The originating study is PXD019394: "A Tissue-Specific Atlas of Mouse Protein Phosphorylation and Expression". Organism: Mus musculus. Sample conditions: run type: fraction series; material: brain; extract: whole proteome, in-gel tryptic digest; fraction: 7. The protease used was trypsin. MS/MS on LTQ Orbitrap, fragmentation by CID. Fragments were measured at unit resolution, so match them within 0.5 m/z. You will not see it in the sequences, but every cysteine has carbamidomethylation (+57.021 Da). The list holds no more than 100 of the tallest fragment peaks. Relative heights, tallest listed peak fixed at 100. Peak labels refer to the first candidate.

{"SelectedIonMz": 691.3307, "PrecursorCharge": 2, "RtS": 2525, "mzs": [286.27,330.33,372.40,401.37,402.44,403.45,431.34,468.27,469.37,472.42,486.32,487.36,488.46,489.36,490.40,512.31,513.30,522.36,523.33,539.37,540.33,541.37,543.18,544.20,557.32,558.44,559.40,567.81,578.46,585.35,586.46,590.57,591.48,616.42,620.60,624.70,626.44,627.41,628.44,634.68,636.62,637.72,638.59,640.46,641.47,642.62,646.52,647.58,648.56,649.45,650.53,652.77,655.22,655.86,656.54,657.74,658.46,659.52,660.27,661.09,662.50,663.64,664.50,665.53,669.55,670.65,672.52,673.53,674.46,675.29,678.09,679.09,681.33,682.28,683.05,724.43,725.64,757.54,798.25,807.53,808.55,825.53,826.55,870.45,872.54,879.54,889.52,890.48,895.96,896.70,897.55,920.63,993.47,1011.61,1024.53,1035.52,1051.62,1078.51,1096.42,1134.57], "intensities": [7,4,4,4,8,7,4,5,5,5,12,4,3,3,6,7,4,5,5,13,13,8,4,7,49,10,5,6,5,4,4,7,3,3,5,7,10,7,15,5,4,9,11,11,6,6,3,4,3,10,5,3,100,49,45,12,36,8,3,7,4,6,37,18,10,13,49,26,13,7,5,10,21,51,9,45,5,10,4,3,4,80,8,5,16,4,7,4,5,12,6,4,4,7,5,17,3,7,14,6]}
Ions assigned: 286.27 -> y3 +PGL; 512.31 -> y5 +PE; 724.43 -> y7 +PD; 825.53 -> y8 +T; 896.70 -> y9 +A; 1024.53 -> y10 +Q; 486.32 -> b5; 557.32 -> b6 +A; 658.46 -> b7 +T; 870.45 -> b9 +PD; 1096.42 -> b11 +PE; 807.53 -> y8-18; 468.27 -> b5-18; 469.37 -> b5-17; 539.37 -> b6-18; 540.33 -> b6-17; 640.46 -> b7-18; 330.33 -> a4; 682.28 -> prec-18^2; 487.36 -> b5 M+1; 558.44 -> b6 M+1; 659.52 -> b7 M+1; 826.55 -> y8 M+1; 897.55 -> y9 M+1
Match: ASQAQATPDPEPGL 0.99
PTMs: none; Molecular formula: C58H92N16O23; Backbone bonds with an ion: 6 of 13; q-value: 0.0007; From protein: Golgi reassembly-stacking protein 1 (Gorasp1, Q91X51); Position in protein: 433-446; Protein's organism: Mus musculus; Order not shown by the fragments: A1-A4, P8-D9, P10-E11, P12-L14